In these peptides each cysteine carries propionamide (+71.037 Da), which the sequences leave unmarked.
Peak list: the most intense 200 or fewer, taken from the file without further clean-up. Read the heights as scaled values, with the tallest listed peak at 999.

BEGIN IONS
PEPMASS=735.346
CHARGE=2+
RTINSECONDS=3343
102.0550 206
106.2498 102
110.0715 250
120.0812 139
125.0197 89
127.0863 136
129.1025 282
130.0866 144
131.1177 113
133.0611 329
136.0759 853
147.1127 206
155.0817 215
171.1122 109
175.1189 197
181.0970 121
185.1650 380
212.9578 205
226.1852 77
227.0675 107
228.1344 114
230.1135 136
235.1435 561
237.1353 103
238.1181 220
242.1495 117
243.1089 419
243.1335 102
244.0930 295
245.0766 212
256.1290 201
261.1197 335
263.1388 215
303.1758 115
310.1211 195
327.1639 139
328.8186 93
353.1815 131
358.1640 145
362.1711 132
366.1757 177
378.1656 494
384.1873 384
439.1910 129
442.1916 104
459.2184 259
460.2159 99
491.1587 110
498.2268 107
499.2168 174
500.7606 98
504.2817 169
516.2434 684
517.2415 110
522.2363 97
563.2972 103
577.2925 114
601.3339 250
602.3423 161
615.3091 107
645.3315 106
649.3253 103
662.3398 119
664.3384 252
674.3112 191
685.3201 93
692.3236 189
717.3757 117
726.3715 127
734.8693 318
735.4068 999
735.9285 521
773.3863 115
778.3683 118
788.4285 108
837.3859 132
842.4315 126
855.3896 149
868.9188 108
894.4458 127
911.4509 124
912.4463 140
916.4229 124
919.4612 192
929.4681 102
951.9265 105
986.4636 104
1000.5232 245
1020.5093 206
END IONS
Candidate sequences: {"YVDLGGSYVGPTQN": "99%"}
Mods: none
Monoisotopic mass: 1468.6834 Da
Backbone bonds with an ion: 9 of 13
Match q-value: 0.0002
Protein match: Amine oxidase [flavin-containing] B (MAOB, P56560)
Measured neutral mass: 1468.677 Da
Cleavage: one end was not made by the enzyme
Fragment ions: 136.0759 [immonium Y], 516.2434 [y5], 235.1435 [a2], 378.1656 [b3], 243.1089 [y2-H2O], 384.1873 [int. GPTQ], 261.1197 [y2], 133.0611 [y1], 244.0930 [y2-NH3], 459.2184 [y4], 238.1181 [int. GPT-H2O], 263.1388 [b2], 256.1290 [int. GPT], 674.3112 [b7-H2O], 692.3236 [b7], 499.2168 [y5-NH3], 855.3896 [b8], 327.1639 [int. PTQ], 362.1711 [y3], 837.3859 [b8-H2O], 778.3683 [y7], 228.1344 [int. LGG], 498.2268 [y5-H2O], 615.3091 [y6], 442.1916 [y4-NH3]

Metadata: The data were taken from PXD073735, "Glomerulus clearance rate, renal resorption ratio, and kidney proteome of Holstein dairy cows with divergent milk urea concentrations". The sample is from Bos taurus. The sample: strain: German Holstein; material: kidney cortex and medulla; medium: total mixed ration, 15% crude protein. The protein sample was treated with trypsin for digestion. Tandem mass spectra were obtained on Q Exactive HF.